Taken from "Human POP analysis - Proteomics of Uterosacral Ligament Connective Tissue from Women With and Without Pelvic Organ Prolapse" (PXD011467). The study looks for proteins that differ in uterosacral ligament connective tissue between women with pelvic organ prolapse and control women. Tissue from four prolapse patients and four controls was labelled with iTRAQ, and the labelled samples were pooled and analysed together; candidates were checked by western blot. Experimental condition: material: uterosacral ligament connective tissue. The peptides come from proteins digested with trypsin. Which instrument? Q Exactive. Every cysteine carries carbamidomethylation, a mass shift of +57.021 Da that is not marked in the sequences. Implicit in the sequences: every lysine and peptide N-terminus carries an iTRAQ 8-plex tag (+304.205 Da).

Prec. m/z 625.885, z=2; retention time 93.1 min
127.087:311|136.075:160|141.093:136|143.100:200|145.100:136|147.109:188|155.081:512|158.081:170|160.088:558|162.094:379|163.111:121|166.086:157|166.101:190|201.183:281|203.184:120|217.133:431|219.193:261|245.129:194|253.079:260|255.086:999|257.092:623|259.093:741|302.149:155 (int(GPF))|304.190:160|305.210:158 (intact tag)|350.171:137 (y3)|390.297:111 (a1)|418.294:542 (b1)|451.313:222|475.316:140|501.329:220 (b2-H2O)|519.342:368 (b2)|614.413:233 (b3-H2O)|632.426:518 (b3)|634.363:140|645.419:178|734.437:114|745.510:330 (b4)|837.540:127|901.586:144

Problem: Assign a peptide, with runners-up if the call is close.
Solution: LTIIVGPFS
Assignment confidence: 0.98
Other possibilities: none found

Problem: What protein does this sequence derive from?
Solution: EGF-containing fibulin-like extracellular matrix protein 1 (EFEMP1, Q12805), residues 484 to 492.

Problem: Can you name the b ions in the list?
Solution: b1, b2, b3 and b4.

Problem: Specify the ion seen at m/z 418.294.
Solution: The ion b1 gives the peak at m/z 418.294; it corresponds to the first residue (L), charge 1+.